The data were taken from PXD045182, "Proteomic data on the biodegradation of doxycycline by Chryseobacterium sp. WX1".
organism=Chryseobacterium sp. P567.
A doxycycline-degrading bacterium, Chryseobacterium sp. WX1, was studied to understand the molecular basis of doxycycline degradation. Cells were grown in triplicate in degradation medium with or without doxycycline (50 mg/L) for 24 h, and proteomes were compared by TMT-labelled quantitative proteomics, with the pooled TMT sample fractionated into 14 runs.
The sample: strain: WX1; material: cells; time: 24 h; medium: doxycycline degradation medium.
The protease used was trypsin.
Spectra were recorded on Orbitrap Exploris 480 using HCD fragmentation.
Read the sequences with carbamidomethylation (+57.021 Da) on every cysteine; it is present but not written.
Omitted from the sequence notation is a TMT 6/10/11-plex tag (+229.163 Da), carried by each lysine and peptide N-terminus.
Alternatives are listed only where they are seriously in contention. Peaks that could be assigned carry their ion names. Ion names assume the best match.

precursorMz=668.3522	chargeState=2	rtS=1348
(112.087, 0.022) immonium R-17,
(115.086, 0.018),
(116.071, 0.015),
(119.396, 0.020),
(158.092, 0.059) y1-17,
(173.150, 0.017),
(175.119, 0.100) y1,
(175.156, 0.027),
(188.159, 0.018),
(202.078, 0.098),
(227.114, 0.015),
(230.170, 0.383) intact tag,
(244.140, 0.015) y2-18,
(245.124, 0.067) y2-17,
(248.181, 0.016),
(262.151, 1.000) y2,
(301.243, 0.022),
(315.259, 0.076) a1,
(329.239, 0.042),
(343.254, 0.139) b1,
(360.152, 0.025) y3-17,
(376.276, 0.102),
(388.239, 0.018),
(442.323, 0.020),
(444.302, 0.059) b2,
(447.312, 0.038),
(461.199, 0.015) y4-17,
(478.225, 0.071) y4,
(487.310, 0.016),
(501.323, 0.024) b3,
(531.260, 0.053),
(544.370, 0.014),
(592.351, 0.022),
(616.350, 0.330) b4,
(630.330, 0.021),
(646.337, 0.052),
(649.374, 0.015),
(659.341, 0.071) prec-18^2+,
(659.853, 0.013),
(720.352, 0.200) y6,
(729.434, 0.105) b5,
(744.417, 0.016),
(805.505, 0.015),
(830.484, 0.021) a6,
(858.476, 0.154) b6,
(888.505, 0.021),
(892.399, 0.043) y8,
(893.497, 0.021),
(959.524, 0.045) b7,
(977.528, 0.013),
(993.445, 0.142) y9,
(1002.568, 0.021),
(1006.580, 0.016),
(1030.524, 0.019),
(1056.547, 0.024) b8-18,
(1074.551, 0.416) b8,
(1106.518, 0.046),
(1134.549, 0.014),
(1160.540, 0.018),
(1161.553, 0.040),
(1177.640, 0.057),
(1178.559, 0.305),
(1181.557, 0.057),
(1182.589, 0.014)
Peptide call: LTGDLETDSR (confident, 99%)
Mods: only the fixed ones; Elemental formula: C52[13C]4H95N14[15N]O22; Theoretical neutral mass: 1334.6881 Da; Error: +1.3 ppm; Share of listed intensity explained: 72%; Bonds covered: 9 of 9; Source protein: Carboxypeptidase regulatory-like domain-containing protein (EU348_19805, A0A411DU76); Position in protein: 114-123; Precursor neutral mass: 1334.690 Da; Order taken from the database: none